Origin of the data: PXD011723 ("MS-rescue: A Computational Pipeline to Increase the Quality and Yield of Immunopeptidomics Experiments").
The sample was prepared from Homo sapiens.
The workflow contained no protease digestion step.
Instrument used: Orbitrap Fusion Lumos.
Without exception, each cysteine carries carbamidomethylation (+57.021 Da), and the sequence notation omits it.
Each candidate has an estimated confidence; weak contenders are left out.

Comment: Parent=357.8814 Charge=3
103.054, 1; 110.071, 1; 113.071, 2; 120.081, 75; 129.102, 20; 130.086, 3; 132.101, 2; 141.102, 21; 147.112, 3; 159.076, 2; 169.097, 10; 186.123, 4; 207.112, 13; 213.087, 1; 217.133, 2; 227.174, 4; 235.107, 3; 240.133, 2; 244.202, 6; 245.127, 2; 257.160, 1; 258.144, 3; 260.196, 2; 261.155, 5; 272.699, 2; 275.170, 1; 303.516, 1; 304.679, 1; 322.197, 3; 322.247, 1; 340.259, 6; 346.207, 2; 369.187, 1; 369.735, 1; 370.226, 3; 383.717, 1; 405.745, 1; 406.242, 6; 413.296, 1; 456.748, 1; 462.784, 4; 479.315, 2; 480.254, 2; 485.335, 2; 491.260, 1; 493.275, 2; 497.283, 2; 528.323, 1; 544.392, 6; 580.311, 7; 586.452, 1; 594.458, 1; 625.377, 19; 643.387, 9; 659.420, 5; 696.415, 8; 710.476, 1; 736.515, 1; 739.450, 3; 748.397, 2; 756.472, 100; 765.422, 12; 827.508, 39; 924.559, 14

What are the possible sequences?
FPAPDRKKL
Estimated confidence: near certain

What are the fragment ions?
120.081 is imm(F), 132.101 is y1, 141.102 is PA-CO internal, 169.097 is PA internal, 213.087 is PD internal, 217.133 is a2, 245.127 is b2, 260.196 is y2, 272.699 is y4 2+, 369.187 is PDR internal, 369.735 is y6-H2O 2+, 370.226 is y6-NH3 2+, 405.745 is y7-NH3 2+, 413.296 is RKK internal, 462.784 is y8 2+, 497.283 is PDRK internal, 528.323 is DRKK internal, 544.392 is y4, 625.377 is PDRKK internal, 659.420 is y5, 739.450 is y6-NH3, 756.472 is y6, 827.508 is y7, 924.559 is y8

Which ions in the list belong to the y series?
y1, y2, y4, y5, y6, y7 and y8.